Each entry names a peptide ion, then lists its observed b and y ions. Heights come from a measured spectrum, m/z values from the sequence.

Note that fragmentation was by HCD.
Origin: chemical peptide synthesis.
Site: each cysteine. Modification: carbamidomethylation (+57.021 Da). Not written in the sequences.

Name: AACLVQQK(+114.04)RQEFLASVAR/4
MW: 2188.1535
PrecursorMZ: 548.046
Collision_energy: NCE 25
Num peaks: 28
143.081 28 b2
216.632 7 y4^2+
246.156 16 y2
252.150 10 y5^2+
303.112 27 b3
345.224 19 y3
416.196 12 b4
432.257 86 y4
503.294 100 y5
515.265 13 b5
525.268 6 b12^3+
558.973 11 y13^3+
562.963 7 b13^3+
591.995 14 y14^3+
616.378 27 y6
629.690 34 y15^3+
649.343 5 b10^2+
683.034 97 y16^3+
706.713 23 y17^3+
709.897 10 y11^2+
713.865 7 b11^2+
763.446 5 y7
773.926 19 y12^2+
787.399 22 b12^2+
837.955 21 y13^2+
843.941 18 b13^2+
879.459 6 b14^2+
887.490 23 y14^2+

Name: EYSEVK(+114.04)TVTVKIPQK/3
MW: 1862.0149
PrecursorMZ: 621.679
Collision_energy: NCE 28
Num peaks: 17
147.113 14 y1
275.171 4 y2
293.113 11 b2
372.224 44 y3
407.263 17 y7^2+
456.797 5 y8^2+
485.308 9 y4
507.321 13 y9^2+
613.403 13 y5
628.390 45 y10^2+
677.924 43 y11^2+
712.472 13 y6
742.446 22 y12^2+
785.962 100 y13^2+
813.519 39 y7
912.588 8 y8
1013.635 11 y9

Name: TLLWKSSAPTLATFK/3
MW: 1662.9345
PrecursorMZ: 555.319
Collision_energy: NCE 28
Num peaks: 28
147.113 6 y1
215.139 78 b2
290.179 1 y5^2+
294.181 8 y2
328.223 12 b3
389.229 87 y7^2+
395.229 9 y3
424.747 2 y8^2+
444.253 2 b8^2+
466.266 18 y4
492.779 1 b9^2+
514.302 5 b4
543.303 2 b10^2+
575.827 50 y11^2+
579.350 18 y5
668.867 33 y12^2+
680.398 23 y6
725.409 100 y13^2+
729.429 2 b6
777.451 51 y7
781.951 7 y14^2+
816.461 4 b7
848.488 6 y8
887.499 12 b8
935.520 10 y9
1022.552 32 y10
1085.599 1 b10
1150.647 10 y11

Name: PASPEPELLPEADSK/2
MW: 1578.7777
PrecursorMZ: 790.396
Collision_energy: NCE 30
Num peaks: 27
147.113 4 y1
169.097 37 b2
234.145 20 y2
256.129 62 b3
349.172 6 y3
353.182 3 b4
420.209 9 y4
482.225 29 b5
549.251 2 y5
549.787 47 y10^2+
646.304 94 y6
662.835 23 y12^2+
706.351 30 y13^2+
708.320 4 b7
741.870 2 y14^2+
759.388 22 y7
821.404 7 b8
872.472 12 y8
934.488 18 b9
1001.515 5 y9
1098.568 100 y10
1227.610 7 y11
1231.620 2 b12
1324.663 45 y12
1346.647 3 b13
1411.695 11 y13
1482.732 4 y14

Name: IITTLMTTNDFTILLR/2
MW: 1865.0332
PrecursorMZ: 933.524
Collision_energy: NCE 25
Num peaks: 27
175.119 10 y1
227.175 21 b2
288.203 12 y2
328.223 11 b3
401.287 30 y3
429.271 29 b4
514.371 21 y4
542.355 27 b5
615.419 11 y5
662.850 4 y11^2+
673.395 15 b6
719.392 5 y12^2+
762.487 11 y6
769.916 5 y13^2+
774.443 5 b7
820.440 14 y14^2+
876.982 2 y15^2+
877.514 16 y7
991.557 35 y8
1092.605 52 y9
1104.561 3 b10
1193.652 88 y10
1324.693 100 y11
1352.677 2 b12
1437.777 17 y12
1538.825 9 y13
1639.872 8 y14

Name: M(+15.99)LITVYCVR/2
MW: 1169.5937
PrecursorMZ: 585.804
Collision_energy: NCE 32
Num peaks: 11
175.119 6 y1
261.127 37 b2
274.187 2 y2
374.211 38 b3
434.218 5 y3
475.258 2 b4
597.281 27 y4
696.350 20 y5
797.397 100 y6
910.482 61 y7
1023.566 7 y8

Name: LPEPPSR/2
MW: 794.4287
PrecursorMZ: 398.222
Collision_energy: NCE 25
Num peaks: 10
175.119 2 y1
211.144 9 b2
228.632 14 y4^2+
262.151 1 y2
340.187 8 b3
341.680 100 y6^2+
359.204 5 y3
456.257 71 y4
585.299 22 y5
682.352 16 y6

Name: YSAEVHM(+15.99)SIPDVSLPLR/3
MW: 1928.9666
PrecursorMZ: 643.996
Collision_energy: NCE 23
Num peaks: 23
251.103 8 b2
385.256 10 y3
448.764 100 y8^2+
451.182 1 b4
461.192 8 b8^2+
498.340 5 y4
517.734 11 b9^2+
566.261 1 b10^2+
585.372 18 y5
623.774 3 b11^2+
673.308 3 b12^2+
684.440 8 y6
690.869 2 y12^2+
716.824 1 b13^2+
740.403 2 y13^2+
799.467 6 y7
804.924 2 y14^2+
840.443 11 y15^2+
883.959 6 y16^2+
896.520 62 y8
921.377 7 b8
1034.461 29 b9
1246.541 1 b11

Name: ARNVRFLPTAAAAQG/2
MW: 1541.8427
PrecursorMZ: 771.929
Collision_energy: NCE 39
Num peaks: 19
204.098 41 y2
228.146 21 b2
275.135 20 y3
342.188 15 b3
429.259 15 b7^2+
441.257 8 b4
477.785 8 b8^2+
528.309 33 b9^2+
563.828 64 b10^2+
597.358 11 b5
599.346 100 b11^2+
634.865 89 b12^2+
670.383 30 b13^2+
686.347 6 y8
734.413 20 b14^2+
1126.648 6 b10
1201.669 6 y12
1268.722 8 b12
1315.712 11 y13

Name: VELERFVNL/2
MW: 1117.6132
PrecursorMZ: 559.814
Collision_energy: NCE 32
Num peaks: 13
132.102 7 y1
229.118 55 b2
246.145 13 y2
342.202 2 b3
387.711 2 b6^2+
627.346 9 b5
648.383 10 y5
774.414 18 b6
777.425 30 y6
873.483 33 b7
890.509 100 y7
987.526 16 b8
1019.552 30 y8

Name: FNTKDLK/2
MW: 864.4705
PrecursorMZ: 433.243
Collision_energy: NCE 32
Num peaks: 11
147.113 53 y1
260.197 100 y2
262.119 28 b2
359.708 9 y6^2+
363.166 7 b3
375.224 23 y3
491.261 4 b4
503.319 16 y4
604.366 59 y5
606.288 47 b5
718.409 47 y6

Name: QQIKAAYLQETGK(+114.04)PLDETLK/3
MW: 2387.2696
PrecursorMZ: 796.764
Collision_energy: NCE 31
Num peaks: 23
147.113 10 y1
257.124 11 b2
260.197 4 y2
361.245 3 y3
370.208 5 b3
408.229 4 y7^2+
490.287 9 y4
529.298 6 y8^2+
605.314 8 y5
608.333 7 y10^2+
640.378 3 b6
718.398 3 y6
787.420 5 b13^2+
803.441 4 b7
815.451 100 y7
916.525 3 b8
1010.042 4 y17^2+
1057.589 7 y8
1114.610 17 y9
1130.613 3 y19^2+
1215.658 15 y10
1331.695 6 b12
1344.701 9 y11

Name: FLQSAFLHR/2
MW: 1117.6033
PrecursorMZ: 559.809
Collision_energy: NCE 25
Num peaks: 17
175.119 15 y1
261.160 44 b2
312.178 19 y2
389.218 24 b3
425.262 15 y3
429.733 68 y7^2+
476.250 6 b4
486.275 32 y8^2+
547.287 5 b5
572.330 41 y4
643.367 27 y5
694.356 3 b6
730.399 100 y6
807.440 1 b7
858.458 87 y7
944.499 4 b8
971.542 3 y8